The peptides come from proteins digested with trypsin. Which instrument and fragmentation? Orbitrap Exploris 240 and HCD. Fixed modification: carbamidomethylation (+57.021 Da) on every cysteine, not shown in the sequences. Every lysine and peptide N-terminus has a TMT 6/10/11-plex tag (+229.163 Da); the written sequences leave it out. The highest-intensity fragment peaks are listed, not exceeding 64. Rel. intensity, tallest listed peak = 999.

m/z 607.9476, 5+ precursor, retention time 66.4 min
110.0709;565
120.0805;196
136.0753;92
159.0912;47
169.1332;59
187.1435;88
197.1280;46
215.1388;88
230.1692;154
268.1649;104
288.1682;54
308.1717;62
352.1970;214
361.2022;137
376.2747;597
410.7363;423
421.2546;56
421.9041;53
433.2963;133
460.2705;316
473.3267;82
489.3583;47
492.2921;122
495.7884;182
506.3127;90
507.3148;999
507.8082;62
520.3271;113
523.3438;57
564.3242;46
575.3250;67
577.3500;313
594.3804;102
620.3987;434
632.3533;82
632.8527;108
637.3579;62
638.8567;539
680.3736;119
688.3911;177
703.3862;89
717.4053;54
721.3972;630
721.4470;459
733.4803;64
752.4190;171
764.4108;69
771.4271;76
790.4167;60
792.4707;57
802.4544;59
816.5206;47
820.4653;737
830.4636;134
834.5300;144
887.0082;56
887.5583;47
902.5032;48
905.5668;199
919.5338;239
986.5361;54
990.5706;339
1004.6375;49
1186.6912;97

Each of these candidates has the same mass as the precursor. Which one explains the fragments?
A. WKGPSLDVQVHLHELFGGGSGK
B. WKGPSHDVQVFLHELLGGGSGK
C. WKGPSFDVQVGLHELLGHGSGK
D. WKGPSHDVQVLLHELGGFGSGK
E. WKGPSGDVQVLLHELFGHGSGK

Option C.

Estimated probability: 99%
Assigned peaks: [(110.07, "immonium H"), (120.08, "immonium F"), (159.09, "immonium W"), (230.17, "intact tag"), (308.17, "int. GLH"), (376.27, "y1"), (421.25, "int. LLGH"), (421.90, "y10+++"), (433.30, "y2"), (507.81, "b5++"), (520.33, "y3"), (577.35, "y4"), (632.35, "y10++"), (632.85, "y10++ 13C"), (637.36, "b13+++"), (638.86, "b7++"), (680.37, "b14+++"), (688.39, "b8++"), (717.41, "y12++"), (752.42, "b9++"), (771.43, "y6"), (830.46, "b11++"), (887.01, "b12++")]